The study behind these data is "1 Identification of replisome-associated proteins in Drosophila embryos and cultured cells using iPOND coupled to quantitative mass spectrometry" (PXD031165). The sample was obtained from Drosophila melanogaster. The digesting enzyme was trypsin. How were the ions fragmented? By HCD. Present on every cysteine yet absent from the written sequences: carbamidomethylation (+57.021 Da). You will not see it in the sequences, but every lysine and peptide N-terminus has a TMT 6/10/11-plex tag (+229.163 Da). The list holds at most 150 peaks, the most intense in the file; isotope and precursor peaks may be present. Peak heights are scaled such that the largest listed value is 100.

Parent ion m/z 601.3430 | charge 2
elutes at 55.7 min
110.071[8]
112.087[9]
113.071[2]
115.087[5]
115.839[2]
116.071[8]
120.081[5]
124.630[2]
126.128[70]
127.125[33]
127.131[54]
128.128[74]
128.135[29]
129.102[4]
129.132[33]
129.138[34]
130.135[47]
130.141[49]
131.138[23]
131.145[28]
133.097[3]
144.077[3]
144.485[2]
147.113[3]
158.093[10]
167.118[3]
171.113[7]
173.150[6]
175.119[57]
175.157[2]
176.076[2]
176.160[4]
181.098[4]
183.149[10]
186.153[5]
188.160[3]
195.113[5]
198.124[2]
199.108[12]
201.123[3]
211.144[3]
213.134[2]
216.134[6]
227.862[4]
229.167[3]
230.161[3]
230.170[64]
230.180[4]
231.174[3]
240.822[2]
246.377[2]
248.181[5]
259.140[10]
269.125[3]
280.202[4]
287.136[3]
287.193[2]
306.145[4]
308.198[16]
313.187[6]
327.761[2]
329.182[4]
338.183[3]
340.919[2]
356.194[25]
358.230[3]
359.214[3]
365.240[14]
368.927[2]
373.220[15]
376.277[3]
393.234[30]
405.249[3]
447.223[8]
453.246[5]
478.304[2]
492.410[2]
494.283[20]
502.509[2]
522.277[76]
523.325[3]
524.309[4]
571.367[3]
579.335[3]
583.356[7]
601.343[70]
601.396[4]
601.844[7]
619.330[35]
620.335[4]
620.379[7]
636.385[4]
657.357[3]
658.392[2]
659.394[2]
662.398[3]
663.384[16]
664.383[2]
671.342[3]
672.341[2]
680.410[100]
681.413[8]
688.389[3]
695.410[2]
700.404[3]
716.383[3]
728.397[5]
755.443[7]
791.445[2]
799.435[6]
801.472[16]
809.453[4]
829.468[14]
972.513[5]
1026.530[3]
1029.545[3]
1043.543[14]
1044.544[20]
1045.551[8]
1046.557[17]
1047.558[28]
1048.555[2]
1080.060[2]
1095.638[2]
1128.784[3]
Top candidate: YEPPIPTR (99%)
PTMs: only the fixed ones; Protein: 26S proteasome regulatory subunit 4 (Rpt2, P48601); Species: Drosophila melanogaster; Observed mass: 1200.671 Da; Order not fixed by the main ion series: P6-T7
Peak identities: 112.087 is R-NH3 immonium | 126.128 is reporter | 127.125 is reporter | 127.131 is reporter | 128.128 is reporter | 128.135 is reporter | 129.132 is reporter | 129.138 is reporter | 130.135 is reporter | 130.141 is reporter | 131.138 is reporter | 131.145 is reporter | 158.093 is y1-NH3 | 167.118 is int(PP-CO) | 171.113 is int(PT-CO) | 175.119 is y1 | 181.098 is int(PT-H2O) | 183.149 is int(PI-CO) | 195.113 is int(PP) | 199.108 is int(PT) | 211.144 is int(PI) | 230.170 is tag ion | 231.174 is tag ion isotope | 259.140 is y2-NH3 | 308.198 is int(PPI) | 356.194 is y3-NH3 | 365.240 is a1 | 373.220 is y3 | 393.234 is b1 | 405.249 is int(PPIP) | 494.283 is a2 | 522.277 is b2 | 583.356 is y5 | 601.343 is p^2 | 601.844 is p^2 isotope | 619.330 is b3 | 620.335 is b3 isotope | 662.398 is y6-H2O | 663.384 is y6-NH3 | 664.383 is y6-NH3 isotope | 680.410 is y6 | 681.413 is y6 isotope | 688.389 is a4 | 716.383 is b4 | 791.445 is y7-H2O | 801.472 is a5 | 809.453 is y7 | 829.468 is b5